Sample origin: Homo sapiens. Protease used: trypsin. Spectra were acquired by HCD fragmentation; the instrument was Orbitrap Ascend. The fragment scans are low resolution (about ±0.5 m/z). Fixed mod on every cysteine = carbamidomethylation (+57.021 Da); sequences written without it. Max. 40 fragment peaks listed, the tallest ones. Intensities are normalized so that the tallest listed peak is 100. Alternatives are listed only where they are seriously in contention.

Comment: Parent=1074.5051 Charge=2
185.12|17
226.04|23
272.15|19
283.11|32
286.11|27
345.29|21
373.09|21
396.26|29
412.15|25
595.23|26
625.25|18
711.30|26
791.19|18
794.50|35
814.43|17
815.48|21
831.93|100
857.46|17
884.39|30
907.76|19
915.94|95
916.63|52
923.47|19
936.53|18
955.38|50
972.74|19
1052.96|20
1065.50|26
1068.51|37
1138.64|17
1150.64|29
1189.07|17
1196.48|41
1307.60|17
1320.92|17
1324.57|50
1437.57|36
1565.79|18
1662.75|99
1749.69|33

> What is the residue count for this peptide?
Residues: 18.

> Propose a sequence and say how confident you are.
VDALSPQLQQLACECYSR[Label:13C(6)15N(4)] [very high, 99%]

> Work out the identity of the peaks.
y1 185.12; y2 272.15; y4 595.23; y6 884.39; y7 955.38; y8 1068.51; y9 1196.48; y10 1324.57; y11 1437.57; y12 1565.79; y13 1662.75; y13^2 831.93; y14 1749.69; b3 286.11; b7 711.30; y10-NH3 1307.60; precursor-H2O^2 1065.50

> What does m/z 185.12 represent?
m/z 185.12 is due to y1, that is, the last residue (R), charge 1+.

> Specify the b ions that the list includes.
b3 and b7.

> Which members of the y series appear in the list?
y1, y2, y4, y6, y7, y8, y9, y10, y11, y12, y13 and y14.

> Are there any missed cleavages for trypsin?
No, none.